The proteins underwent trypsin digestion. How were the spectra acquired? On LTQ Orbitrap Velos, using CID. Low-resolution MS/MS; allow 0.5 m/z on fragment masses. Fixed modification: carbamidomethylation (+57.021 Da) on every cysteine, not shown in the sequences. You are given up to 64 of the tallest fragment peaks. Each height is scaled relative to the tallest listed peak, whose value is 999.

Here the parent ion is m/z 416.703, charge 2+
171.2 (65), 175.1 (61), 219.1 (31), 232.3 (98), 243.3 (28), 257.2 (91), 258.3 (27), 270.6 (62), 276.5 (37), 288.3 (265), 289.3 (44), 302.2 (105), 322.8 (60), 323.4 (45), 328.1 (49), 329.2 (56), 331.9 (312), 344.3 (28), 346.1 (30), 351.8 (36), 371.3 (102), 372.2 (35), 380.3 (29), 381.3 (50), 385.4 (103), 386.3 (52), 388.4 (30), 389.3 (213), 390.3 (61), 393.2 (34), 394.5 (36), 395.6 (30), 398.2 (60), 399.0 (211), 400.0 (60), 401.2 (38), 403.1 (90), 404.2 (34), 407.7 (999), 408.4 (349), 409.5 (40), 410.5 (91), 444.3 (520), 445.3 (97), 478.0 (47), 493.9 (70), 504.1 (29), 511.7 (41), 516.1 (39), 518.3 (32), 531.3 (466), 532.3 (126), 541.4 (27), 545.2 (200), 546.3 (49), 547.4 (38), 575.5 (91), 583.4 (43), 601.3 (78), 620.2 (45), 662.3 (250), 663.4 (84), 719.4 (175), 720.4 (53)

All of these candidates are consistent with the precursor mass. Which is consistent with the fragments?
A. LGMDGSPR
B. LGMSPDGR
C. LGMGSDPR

Answer: B
Matches (b and y ions) = 7 for A, 11 for B and 7 for C.

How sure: high, 99%
Labelled peaks: b_2 at 171.2; y_1 at 175.1; y_2 at 232.3; y_5-H2O(2+) at 257.2; b_3 at 302.2; y_6(2+) at 331.9; b_4-H2O at 371.3; b_4-H2O 13C at 372.2; b_4 at 389.3; b_4 13C at 390.3; p-H2O(2+) at 407.7; y_4 at 444.3; y_4 13C at 445.3; y_5 at 531.3; y_5 13C at 532.3; b_6-H2O at 583.4; b_6 at 601.3; y_6 at 662.3; y_6 13C at 663.4; y_7 at 719.4; y_7 13C at 720.4